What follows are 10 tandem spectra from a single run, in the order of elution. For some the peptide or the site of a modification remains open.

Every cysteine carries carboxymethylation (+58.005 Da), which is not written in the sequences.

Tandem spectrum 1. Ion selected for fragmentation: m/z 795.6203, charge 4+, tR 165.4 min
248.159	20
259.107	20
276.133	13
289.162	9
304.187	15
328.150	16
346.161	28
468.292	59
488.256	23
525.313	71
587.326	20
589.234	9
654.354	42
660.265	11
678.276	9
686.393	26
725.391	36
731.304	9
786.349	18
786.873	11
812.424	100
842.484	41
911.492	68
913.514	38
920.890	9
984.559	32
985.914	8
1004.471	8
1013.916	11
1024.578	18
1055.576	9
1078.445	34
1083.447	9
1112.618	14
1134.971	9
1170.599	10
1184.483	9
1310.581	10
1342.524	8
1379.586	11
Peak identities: 468.292 y4 | 525.313 y5 | 654.354 y6 | 725.391 y7 | 812.424 y8 | 911.492 y9 | 1024.578 y10 | 346.161 b3 | 1310.581 b12 | 920.890 b18++ | 1013.916 b20++ | 1078.445 b21++ | 328.150 b3-H2O
Suggested sequence: AHHPTSQHGDLESPSSGDEGEIVSAEGPPVR
ID confidence: highly likely
Runners-up: nothing close
Error: -1.0 ppm | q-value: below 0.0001

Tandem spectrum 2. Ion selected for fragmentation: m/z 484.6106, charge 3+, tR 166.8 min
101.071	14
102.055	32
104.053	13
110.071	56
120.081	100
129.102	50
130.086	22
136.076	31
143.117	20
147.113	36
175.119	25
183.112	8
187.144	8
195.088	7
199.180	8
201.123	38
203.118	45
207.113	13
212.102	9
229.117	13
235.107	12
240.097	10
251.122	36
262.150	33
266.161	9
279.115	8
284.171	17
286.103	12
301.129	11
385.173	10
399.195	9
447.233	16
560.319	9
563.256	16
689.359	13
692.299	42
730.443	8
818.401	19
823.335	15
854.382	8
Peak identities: 147.113 y1 | 730.443 y6 | 129.102 y1-H2O | 130.086 y1-NH3 | 240.097 b2-H2O | 101.071 a1 | 102.055 E immonium | 110.071 H immonium
Suggested sequence: QELITHQIQTLK
ID confidence: about even
Runners-up: nothing close

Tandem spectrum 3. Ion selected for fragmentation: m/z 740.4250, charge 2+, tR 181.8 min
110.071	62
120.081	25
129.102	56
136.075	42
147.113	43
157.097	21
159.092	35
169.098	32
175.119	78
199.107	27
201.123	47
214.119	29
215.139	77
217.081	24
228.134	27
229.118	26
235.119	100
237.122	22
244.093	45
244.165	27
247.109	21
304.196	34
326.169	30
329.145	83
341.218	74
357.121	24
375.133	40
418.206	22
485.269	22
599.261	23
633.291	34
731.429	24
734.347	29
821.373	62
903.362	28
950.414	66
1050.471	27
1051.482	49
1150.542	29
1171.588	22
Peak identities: 175.119 y1 | 235.119 b2 | 731.429 precursor-H2O++ | 110.071 H immonium
Suggested sequence: HPTDLLAHPIPIR
ID confidence: about even
Runners-up: nothing close
Likely interfering peptide: KAEGATLSNATGAVESTSQAGDR (3+), giving 418.206 y4 | 633.291 y6 | 734.347 y7 | 821.373 y8 | 950.414 y9

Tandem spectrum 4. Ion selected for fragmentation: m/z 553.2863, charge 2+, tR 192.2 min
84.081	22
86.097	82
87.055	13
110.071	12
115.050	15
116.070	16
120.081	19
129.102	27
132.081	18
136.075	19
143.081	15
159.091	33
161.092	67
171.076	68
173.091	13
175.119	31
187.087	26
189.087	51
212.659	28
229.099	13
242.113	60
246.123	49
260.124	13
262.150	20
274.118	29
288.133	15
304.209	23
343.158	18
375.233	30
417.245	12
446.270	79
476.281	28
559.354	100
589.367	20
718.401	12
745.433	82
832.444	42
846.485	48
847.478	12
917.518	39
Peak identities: 175.119 y1 | 262.150 y2 | 476.281 y4 | 589.367 y5 | 718.401 y6 | 832.444 y7 | 274.118 b2 | 246.123 a2 | 86.097 L/I immonium | 87.055 N immonium | 159.091 W immonium
Suggested sequence: SWNEILTSR
ID confidence: almost certain
Runners-up: nothing close
Error: +1.5 ppm | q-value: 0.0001

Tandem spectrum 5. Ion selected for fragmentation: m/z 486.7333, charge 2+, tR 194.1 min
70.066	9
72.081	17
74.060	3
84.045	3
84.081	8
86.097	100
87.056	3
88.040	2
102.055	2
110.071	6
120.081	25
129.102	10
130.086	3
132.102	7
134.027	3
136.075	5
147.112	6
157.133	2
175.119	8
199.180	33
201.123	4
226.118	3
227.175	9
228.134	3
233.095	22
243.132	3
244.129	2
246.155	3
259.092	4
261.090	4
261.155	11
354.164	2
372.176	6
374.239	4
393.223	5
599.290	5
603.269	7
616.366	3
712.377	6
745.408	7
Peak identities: 175.119 y1 | 599.290 y4 | 712.377 y5 | 261.090 b2 | 134.027 a1 | 233.095 a2 | 228.134 internal-LN | 72.081 V immonium | 86.097 L/I immonium | 87.056 N immonium | 120.081 F immonium | 136.075 Y immonium
Suggested sequence: CVLNFYR
ID confidence: more likely than not
Runners-up: nothing close

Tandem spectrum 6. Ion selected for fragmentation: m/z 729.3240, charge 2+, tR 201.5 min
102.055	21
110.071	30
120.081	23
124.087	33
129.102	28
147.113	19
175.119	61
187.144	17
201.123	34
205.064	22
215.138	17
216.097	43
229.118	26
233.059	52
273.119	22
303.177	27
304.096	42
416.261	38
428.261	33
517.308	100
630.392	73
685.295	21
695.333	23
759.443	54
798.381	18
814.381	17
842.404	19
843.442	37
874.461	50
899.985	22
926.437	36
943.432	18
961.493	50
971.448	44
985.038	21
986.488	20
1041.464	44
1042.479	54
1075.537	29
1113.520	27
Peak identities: 175.119 y1 | 685.295 y5 | 798.381 y6 | 926.437 y8 | 1041.464 y9 | 233.059 b2 | 304.096 b3 | 205.064 a2
Suggested sequence: CAALDGAIYCVSR
ID confidence: almost certain
Runners-up: nothing close
Error: +0.5 ppm | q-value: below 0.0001

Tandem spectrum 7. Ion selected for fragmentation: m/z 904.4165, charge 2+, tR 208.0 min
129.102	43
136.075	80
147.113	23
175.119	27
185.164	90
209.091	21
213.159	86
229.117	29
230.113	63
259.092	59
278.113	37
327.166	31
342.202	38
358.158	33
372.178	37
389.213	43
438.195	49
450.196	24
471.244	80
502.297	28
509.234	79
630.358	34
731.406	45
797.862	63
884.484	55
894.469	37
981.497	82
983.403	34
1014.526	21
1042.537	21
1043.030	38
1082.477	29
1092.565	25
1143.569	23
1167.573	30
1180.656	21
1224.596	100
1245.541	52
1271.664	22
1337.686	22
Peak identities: 147.113 y1 | 983.403 y8 | 1082.477 y9 | 1245.541 y10 | 450.196 b4 | 129.102 y1-H2O | 136.075 Y immonium
Suggested sequence: TAYNIYVAECFQEAK
ID confidence: highly likely
Runners-up: nothing close
Error: +2.8 ppm | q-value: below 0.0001

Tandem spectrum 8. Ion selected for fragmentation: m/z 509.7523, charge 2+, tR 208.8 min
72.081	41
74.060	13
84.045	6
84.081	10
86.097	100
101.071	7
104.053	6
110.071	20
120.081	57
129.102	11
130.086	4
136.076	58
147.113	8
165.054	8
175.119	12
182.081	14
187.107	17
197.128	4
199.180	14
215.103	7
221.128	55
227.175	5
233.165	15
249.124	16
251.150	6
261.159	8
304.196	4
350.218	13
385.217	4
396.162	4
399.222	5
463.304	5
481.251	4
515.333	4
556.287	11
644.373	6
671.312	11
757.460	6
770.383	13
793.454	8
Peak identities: 175.119 y1 | 556.287 y4 | 671.312 y5 | 770.383 y6 | 249.124 b2 | 74.060 a1 | 221.128 a2 | 72.081 V immonium | 120.081 F immonium
Suggested sequence: TFVDFFSR
ID confidence: almost certain
Runners-up: nothing close
Error: -1.9 ppm | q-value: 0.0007

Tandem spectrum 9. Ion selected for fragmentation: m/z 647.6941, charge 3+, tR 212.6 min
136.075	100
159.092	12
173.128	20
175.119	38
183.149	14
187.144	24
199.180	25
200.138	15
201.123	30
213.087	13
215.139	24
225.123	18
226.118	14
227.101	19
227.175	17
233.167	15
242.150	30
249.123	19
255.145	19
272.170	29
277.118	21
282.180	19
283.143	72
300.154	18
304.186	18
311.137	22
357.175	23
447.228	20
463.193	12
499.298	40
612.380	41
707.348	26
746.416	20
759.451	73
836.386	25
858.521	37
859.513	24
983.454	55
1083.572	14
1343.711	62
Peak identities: 175.119 y1 | 272.170 y2 | 499.298 y4 | 612.380 y5 | 759.451 y6 | 858.521 y7 | 1343.711 y11 | 242.150 b2 | 357.175 b3 | 255.145 y2-NH3 | 225.123 b2-NH3
Suggested sequence: IQDLKPQCVVFLNIPR
ID confidence: almost certain
Runners-up: nothing close
Error: +2.6 ppm | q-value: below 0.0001

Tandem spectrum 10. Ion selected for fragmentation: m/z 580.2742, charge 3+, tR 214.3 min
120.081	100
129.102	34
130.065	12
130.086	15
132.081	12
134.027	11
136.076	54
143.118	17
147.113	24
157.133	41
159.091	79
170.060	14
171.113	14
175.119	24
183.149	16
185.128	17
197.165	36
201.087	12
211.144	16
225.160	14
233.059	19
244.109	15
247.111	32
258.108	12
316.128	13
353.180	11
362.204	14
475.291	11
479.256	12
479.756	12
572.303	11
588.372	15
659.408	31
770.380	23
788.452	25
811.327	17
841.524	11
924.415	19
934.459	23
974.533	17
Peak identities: 147.113 y1 | 811.327 y6 | 924.415 y7 | 129.102 y1-H2O | 130.086 y1-NH3 | 247.111 a2
Suggested sequence: ICAVQEIIEDCMKK
ID confidence: about even
Runners-up: nothing close
Likely interfering peptide: ALWEALLNTK (2+), giving 185.128 b2 | 362.204 y3 | 475.291 y4 | 588.372 y5 | 659.408 y6 | 788.452 y7 | 974.533 y8

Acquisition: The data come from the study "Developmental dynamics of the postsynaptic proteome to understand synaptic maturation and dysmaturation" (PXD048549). Species in the dataset: Callithrix jacchus and Mus musculus. Sample conditions: health: normal; time: adult; extract: postsynaptic density fraction. Cleaved with trypsin. Fragmentation was carried out by HCD, with Q Exactive HF-X as the instrument.